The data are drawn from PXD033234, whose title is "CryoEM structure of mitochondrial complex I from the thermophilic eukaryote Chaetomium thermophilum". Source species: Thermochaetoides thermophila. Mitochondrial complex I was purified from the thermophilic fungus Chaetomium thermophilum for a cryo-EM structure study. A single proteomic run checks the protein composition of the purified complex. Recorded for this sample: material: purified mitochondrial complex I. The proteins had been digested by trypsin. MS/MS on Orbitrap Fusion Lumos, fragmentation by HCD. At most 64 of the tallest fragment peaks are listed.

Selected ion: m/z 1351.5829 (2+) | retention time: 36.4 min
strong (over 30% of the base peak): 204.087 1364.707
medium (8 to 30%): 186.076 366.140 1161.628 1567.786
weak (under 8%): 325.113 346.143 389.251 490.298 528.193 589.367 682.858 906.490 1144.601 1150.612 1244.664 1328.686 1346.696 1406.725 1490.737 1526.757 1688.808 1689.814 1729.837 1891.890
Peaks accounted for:
389.251 y3
490.298 y4
589.367 y5
346.143 b3
186.076 HexNAc-H2O
204.087 HexNAc
366.140 HexHexNAc
528.193 Hex2HexNAc
682.858 Y1++
1161.628 Y0
1364.707 Y1
1567.786 Y2
1729.837 Y3
1891.890 Y4
Putative IDs:
1. VDMIN[Glycan:HexNAc2Hex7]VTTIR (fairly high, 90%)
Modified residues: an N-glycan of composition HexNAc2Hex7 on N5
Calculated mass: 2701.1509 Da
Precursor error: +0.1 ppm
Matched intensity: 89%
Residues whose order the peaks leave open: V1-M3, I4-N5, T8-R10